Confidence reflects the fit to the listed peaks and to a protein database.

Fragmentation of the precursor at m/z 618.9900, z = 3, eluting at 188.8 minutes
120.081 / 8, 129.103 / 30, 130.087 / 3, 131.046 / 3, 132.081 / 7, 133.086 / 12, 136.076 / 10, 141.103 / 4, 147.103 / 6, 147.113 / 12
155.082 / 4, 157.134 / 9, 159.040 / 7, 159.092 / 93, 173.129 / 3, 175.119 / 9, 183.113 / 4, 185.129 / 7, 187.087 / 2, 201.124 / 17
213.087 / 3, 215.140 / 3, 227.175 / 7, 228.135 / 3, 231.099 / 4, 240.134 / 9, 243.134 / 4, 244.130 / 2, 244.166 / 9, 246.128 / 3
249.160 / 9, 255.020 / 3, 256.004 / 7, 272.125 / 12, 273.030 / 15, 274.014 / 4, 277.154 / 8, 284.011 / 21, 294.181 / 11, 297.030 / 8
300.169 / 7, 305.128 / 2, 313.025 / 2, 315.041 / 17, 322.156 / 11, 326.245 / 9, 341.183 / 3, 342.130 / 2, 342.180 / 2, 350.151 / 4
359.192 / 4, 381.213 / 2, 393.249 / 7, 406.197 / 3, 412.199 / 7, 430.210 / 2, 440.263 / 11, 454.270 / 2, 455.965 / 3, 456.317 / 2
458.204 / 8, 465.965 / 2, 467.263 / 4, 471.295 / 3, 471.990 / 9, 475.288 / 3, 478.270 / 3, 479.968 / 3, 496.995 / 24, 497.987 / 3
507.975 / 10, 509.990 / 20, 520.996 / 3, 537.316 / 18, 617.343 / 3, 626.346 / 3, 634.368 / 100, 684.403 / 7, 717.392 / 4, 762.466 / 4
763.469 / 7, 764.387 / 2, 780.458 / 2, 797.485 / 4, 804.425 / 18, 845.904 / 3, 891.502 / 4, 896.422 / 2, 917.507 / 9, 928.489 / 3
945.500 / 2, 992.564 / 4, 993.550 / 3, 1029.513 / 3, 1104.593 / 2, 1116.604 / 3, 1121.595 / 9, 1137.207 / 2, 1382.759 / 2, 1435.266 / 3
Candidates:
1. [+43.0058]-DLWYLETEKPPPPAR: 90%
PTMs: carbamylation on the N-terminus
Calculated monoisotopic mass: 1853.9312 Da
Backbone bonds with an ion: 11 of 14
Protein match: Host cell factor 1 (HCFC1, P51610)
Taxon: Homo sapiens
Neutral mass: 1853.948 Da
Peak labels:
634.368,y6
159.092,immonium W
537.316,y5
272.125,b2
440.263,y4
136.076,immonium Y
175.119,y1
1121.595,y10
458.204,b3
159.040,b1
992.564,y9
359.192,int TEK
891.502,y8
762.466,y7
341.183,int TEK-H2O
131.046,a1
406.197,int YLE
617.343,y6-NH3
244.130,a2
430.210,a3

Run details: The sample analysed here came from Homo sapiens. Experimental condition: strain: HEK293T; material: cells; method: Q Exactive, data-dependent MS/MS. Proteolytic enzyme: trypsin. These are HCD spectra.